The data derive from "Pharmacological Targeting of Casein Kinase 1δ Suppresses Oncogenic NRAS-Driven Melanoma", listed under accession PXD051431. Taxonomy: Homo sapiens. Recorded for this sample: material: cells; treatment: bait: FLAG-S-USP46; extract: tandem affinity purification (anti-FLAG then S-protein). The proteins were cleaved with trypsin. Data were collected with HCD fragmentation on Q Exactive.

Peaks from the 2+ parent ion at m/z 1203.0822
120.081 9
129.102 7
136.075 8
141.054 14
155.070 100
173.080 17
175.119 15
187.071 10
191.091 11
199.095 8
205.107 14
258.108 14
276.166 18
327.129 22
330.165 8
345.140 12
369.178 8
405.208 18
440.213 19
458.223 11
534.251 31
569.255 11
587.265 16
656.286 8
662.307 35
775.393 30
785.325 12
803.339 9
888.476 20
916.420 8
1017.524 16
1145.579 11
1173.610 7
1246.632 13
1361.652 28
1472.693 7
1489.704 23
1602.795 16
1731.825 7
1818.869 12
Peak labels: y5 662.307; y4 534.251; y6 775.393; y11 1361.652; y12 1489.704; b4-H2O 327.129; y7 888.476; b5-H2O 440.213; y3 405.208; y2 276.166; y13 1602.795; y8 1017.524; b6 587.265; y1 175.119; b3 258.108; y10 1246.632; y15 1818.869; b4 345.140; b8-H2O 785.325; b6-H2O 569.255; b5 458.223; y9 1145.579; b2 187.071; b8 803.339; b9 916.420; b7-H2O 656.286; internal SLE 330.165; y14 1731.825; y12-NH3 1472.693
Possible sequences:
1. DAASLESQ(+0.98)LQDTQELLQEETR - 90%
Molecular formula: C98H161N27O43
Intensity explained: 70%
Bond coverage: 19 of 20
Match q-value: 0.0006
Source protein: Myosin-10 (MYH10, P35580)
Residues: 1309-1329
Order not shown by the fragments: D1-A2